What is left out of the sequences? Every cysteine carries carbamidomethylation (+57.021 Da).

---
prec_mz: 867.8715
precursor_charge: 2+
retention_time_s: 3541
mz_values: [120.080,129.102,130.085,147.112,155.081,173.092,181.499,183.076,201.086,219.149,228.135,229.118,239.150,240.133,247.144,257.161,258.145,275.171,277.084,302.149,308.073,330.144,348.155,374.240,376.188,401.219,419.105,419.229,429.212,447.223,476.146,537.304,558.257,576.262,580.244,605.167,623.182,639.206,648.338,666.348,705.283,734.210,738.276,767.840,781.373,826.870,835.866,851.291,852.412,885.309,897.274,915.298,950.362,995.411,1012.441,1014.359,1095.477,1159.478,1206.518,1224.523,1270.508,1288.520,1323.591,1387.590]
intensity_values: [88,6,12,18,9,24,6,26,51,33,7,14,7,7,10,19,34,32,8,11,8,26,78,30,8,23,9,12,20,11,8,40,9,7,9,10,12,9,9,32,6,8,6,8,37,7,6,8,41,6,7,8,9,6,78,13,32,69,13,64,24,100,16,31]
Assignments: 120.080 -> Imm-F | 129.102 -> y1-H2O | 130.085 -> y1-NH3 | 147.112 -> y1 | 173.092 -> a2 | 183.076 -> b2-H2O | 201.086 -> b2 | 219.149 -> internal FV-CO | 228.135 -> internal VQ | 229.118 -> internal VE | 247.144 -> internal FV | 257.161 -> y2-H2O | 258.145 -> y2-NH3 | 275.171 -> y2 | 277.084 -> internal EM(ox) | 308.073 -> internal M(ox)C | 330.144 -> b3-H2O | 348.155 -> b3 | 374.240 -> y3 | 376.188 -> internal FVE | 419.229 -> a4 | 429.212 -> b4-H2O | 447.223 -> b4 | 476.146 -> internal CADE | 537.304 -> y4 | 558.257 -> b5-H2O | 576.262 -> b5 | 580.244 -> y9++ | 648.338 -> y5-H2O | 666.348 -> y5 | 781.373 -> y6 | 852.412 -> y7 | 995.411 -> y8-NH3 | 1012.441 -> y8 | 1095.477 -> y9-CH4SO | 1159.478 -> y9 | 1224.523 -> y10-CH4SO | 1270.508 -> y10-H2O | 1288.520 -> y10 | 1323.591 -> y11-CH4SO | 1387.590 -> y11
Sequence: EAFVEM(ox)CADEYVQK
Assignment confidence: secure, 99%
Modifications: oxidation on M6
Monoisotopic mass: 1733.7277 Da
Precursor error: +0.4 ppm
Intensity explained: 85%
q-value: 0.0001
Protein match: Geranylgeranyl diphosphate reductase, chloroplastic (KIW84_041657, A0A9D4XD85)
Taxon: Pisum sativum

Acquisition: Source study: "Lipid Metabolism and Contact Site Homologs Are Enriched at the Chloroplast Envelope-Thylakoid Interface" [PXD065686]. Sample organism: Lathyrus oleraceus. Conditions of this sample: material: chloroplast membrane fraction; extract: sucrose gradient membrane fraction, in-gel tryptic digest. Digestion protease: trypsin. These spectra were measured on Orbitrap Eclipse.